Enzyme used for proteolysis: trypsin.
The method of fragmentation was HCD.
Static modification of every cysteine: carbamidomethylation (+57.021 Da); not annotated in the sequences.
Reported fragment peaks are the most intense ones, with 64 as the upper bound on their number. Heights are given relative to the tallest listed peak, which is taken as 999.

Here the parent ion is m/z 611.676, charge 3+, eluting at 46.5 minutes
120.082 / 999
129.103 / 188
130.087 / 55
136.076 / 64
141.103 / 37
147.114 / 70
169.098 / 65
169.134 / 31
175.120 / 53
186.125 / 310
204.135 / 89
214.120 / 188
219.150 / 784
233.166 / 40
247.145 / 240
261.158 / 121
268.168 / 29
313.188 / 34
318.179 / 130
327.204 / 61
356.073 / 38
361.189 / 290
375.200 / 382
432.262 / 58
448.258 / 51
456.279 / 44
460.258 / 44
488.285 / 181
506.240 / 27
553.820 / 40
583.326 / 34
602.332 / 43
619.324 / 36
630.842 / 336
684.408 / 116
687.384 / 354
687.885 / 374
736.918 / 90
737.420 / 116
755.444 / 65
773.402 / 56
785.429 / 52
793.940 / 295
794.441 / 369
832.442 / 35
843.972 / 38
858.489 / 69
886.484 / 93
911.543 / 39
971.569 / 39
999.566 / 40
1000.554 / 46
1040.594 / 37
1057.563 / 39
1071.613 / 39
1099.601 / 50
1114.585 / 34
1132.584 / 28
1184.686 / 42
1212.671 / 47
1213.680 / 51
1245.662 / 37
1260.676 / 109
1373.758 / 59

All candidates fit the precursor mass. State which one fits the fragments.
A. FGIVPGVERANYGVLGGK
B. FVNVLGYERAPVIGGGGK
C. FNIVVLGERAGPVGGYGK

(B)

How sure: 0.99
Peaks accounted for: 120.08 -> imm F; 219.15 -> a2; 375.20 -> y5; 687.89 -> y14++ isotope; 794.44 -> y16++ isotope; 687.38 -> y14++; 630.84 -> y13++; 186.13 -> y2-H2O; 793.94 -> y16++; 361.19 -> b3; 247.15 -> b2; 129.10 -> y1-H2O; 214.12 -> internal-VN; 488.29 -> y6; 318.18 -> y4; 261.16 -> y3; 737.42 -> y15++ isotope; 684.41 -> y8; 1260.68 -> y13; 736.92 -> y15++; 204.14 -> y2; 147.11 -> y1; 755.44 -> y9; 169.10 -> internal-AP; 136.08 -> imm Y; 327.20 -> internal-NVL; 1373.76 -> y14; 432.26 -> a4; 130.09 -> y1-NH3; 785.43 -> y16-NH3++; 460.26 -> b4; 456.28 -> y10++; 602.33 -> y12++; 911.54 -> y10; 141.10 -> internal-AP-CO; 1040.59 -> y11; 313.19 -> internal-VNV; 268.17 -> internal-APV; 1132.58 -> b10-NH3; 506.24 -> internal-GYER